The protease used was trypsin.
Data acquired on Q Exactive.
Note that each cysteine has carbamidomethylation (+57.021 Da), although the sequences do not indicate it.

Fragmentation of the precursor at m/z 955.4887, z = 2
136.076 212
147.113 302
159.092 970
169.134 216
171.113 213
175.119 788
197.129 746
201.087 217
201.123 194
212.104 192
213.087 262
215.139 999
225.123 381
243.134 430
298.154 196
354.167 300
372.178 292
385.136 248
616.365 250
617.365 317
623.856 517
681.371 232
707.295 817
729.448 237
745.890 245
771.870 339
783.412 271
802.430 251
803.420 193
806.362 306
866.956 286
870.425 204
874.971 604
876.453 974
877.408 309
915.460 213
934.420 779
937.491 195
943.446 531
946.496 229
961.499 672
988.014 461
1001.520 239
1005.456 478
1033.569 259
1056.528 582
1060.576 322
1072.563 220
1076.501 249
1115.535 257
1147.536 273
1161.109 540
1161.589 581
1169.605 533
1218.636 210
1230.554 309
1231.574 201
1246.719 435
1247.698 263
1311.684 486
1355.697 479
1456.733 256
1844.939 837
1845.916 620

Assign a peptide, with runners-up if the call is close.
  LGPDATWLLCSHGDVIR (confidence 0.90)

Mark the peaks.
y1 175.119; y7 783.412; y8 943.446; y9 1056.528; y10 1169.605; y11 1355.697; y12 1456.733; y15²⁺ 870.425; b2 171.113; precursor-H2O²⁺ 946.496; imm. W 159.092

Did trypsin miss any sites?
Zero.

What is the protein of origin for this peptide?
Phosphatase (FRAAL2854, Q0RLV6), residues 149 to 165.

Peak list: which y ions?
y1, y7, y8, y9, y10, y11, y12 and y15.